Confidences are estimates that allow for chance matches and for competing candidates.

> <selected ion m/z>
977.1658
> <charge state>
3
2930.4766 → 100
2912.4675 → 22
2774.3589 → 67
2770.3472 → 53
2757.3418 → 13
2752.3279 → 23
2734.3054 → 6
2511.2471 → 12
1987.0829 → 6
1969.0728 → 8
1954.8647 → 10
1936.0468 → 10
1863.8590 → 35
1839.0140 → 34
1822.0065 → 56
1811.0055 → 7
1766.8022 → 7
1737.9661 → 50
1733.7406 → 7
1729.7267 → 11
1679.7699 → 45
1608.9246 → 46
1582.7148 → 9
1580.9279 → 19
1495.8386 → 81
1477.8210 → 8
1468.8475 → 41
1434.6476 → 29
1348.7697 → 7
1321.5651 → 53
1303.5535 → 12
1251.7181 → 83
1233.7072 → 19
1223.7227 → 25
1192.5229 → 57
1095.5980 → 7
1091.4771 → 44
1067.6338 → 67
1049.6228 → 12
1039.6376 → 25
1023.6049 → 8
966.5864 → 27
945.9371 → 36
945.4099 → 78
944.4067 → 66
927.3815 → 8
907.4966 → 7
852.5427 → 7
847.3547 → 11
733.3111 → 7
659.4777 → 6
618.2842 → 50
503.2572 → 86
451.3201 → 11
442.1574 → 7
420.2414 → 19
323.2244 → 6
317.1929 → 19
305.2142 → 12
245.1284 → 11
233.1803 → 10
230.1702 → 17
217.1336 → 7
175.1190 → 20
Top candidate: [TMTpro]-DK[TMTpro]NTPSPFIETFPNDDGEAAR (0.99)
Modified residues: a TMTpro tag on the N-terminus and a TMTpro tag on K2 | Chemical formula: C116[13C]14H199N29[15N]4O43 | Monoisotopic mass: 2928.4751 Da | Precursor error: +0.2 ppm | Protein match: Glutamate--cysteine ligase (GCLC, A0A9F2WF81) | Residues: 210-230 | Protein's organism: Python bivittatus | Observed mass: 2928.476 Da | Order not shown by the fragments: P5-S6, G17-E18
Annotation: 503.2572 (y5), 1251.7181 (b6), 1495.8386 (b8), 945.4099 (y9 iso1), 1067.6338 (b4), 944.4067 (y9), 1192.5229 (y11), 1321.5651 (y12), 1737.9661 (b10), 618.2842 (y6), 1608.9246 (b9), 1091.4771 (y10), 1839.0140 (b11), 1434.6476 (y13), 966.5864 (b3), 1039.6376 (a4), 1223.7227 (a6), 175.1190 (y1), 1233.7072 (b6-H2O), 317.1929 (y3), 420.2414 (b1), 1580.9279 (a9), 305.2142 (cleaved tag), 1303.5535 (y12-H2O), 1049.6228 (b4-H2O), 245.1284 (int. PF), 847.3547 (y8), 927.3815 (y9-NH3), 1969.0728 (b12-NH3), 1477.8210 (b8-H2O), 852.5427 (b2), 1811.0055 (a11), 733.3111 (y7), 442.1574 (int. PNDD), 1348.7697 (b7), 217.1336 (int. PF-CO)

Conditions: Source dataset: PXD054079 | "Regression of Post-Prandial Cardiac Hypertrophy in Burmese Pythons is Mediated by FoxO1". Organism of origin: Python bivittatus. Ventricle lysed in SDS buffer, reduced/alkylated, SP3 digestion with Lys-C/trypsin, TMTpro 16-plex labelling, high-pH reversed-phase fractionation into 12 fractions, nano C18 LC on Q Exactive HF-X, HCD MS2 data-dependent top-15. Experimental condition: material: heart ventricle tissue; mixed: pooled feeding timepoints (TMT multiplex). Protease: trypsin. The mass spectrometer used for acquisition was Q Exactive HF-X. Where isotope peaks gave a fragment's charge, it was converted to its singly charged m/z.